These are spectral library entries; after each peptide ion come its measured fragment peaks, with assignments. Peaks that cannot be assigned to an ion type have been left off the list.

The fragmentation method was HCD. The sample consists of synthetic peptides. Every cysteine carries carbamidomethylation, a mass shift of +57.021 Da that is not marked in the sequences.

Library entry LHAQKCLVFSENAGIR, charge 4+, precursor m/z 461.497
110.071  0.21 [Imm-H],
120.081  0.88 [Imm-F],
143.118  0.19 [int. GI-CO],
158.093  0.19 [y1-NH3],
171.113  0.07 [int. GI],
175.119  0.67 [y1],
186.087  0.07 [int. NA],
209.103  0.07 [int. HA],
223.156  0.16 [a2],
246.127  0.12 [int. CL-CO],
251.150  0.68 [b2],
271.176  0.08 [y2-NH3],
274.123  0.08 [int. CL],
288.203  0.24 [y2],
322.187  0.20 [b3],
328.197  0.10 [y3-NH3],
345.225  1.00 [y3],
369.689  0.13 [b6++],
373.190  0.07 [int. CLV],
416.262  0.51 [y4],
426.235  0.16 [b7++],
450.246  0.16 [b4],
475.765  0.08 [b8++],
513.278  0.34 [y5-NH3],
530.306  0.36 [y5],
624.310  0.15 [y11-H2O++],
642.320  0.16 [y6-NH3],
729.357  0.09 [y7-NH3]
Reliability: 99%

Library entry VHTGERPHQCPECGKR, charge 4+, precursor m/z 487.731
110.071  0.04 [Imm-H],
175.120  0.03 [y1],
209.139  0.07 [a2],
237.134  0.32 [b2],
260.638  0.03 [y4++],
338.180  0.03 [b3],
360.235  0.06 [y3],
373.684  0.09 [y6++],
401.522  0.04 [b10+++],
462.964  0.53 [y15++++],
463.214  0.44 [y15++++ M+1],
476.881  0.04 [b12+++],
483.228  0.92 [precursor-H2O++++],
483.479  0.96 [precursor-NH3++++],
517.723  0.05 [y8++],
520.265  0.12 [y4],
537.581  0.15 [y13+++],
571.262  1.00 [y14+++],
593.272  0.03 [b10-NH3++],
601.783  0.03 [b10++],
616.951  0.10 [y15+++],
649.305  0.06 [y5],
746.365  0.08 [y6]
Reliability: 99%